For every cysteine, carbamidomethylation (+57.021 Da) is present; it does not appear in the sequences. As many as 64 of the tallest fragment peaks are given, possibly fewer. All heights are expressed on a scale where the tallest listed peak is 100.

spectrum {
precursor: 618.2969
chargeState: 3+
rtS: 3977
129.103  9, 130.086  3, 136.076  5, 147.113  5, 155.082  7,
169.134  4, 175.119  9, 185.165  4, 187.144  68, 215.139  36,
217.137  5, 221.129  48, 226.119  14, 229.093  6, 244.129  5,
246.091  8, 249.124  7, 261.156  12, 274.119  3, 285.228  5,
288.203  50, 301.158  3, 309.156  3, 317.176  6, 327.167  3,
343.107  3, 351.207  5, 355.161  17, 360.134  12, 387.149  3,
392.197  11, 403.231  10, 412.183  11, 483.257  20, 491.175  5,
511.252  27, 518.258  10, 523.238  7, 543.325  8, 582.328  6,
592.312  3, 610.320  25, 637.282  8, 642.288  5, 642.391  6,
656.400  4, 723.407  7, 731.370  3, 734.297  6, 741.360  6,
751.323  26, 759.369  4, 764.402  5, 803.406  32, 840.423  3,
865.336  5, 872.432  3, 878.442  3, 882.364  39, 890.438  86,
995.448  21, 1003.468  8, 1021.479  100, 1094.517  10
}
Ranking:
#1 TFPGAEGVVIMNNMMNK (prob. 0.99)
Elemental formula: C79H129N21O24S3; Calculated mass: 1851.8681 Da; Error: +0.4 ppm; Intensity explained: 36%
Explained peaks: y1 = 147.113, y2 = 261.156, y3 = 392.197, y4 = 523.238, y5 = 637.282, y6 = 751.323, y7 = 882.364, y8 = 995.448, y9 = 1094.517, b2 = 249.124, b8 = 759.369, y1-H2O = 129.103, y1-NH3 = 130.086, y2-NH3 = 244.129, y6-NH3 = 734.297, y7-NH3 = 865.336, b7-H2O = 642.288, b8-H2O = 741.360, b9-H2O = 840.423, a2 = 221.129, a8 = 731.370, internal-PGA = 226.119, internal-PGAE = 355.161, internal-MNN = 360.134, internal-PGAEG = 412.183, internal-MNNM = 491.175, internal-PGAEGV = 511.252
Apparently also in the isolation window: TLMSWVDDIR, 2+, precursor 618.31. Ions: y1 = 175.119, b2 = 215.139, y2 = 288.203, y3 = 403.231, y4 = 518.258, y6 = 803.406, y7 = 890.438, y8 = 1021.479

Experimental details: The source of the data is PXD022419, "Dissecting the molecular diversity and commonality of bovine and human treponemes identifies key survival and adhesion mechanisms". Experimental condition: organism: Treponema phagedenis; material: cell pellet. Enzymatic digestion was performed using trypsin. MS/MS acquired on Q Exactive.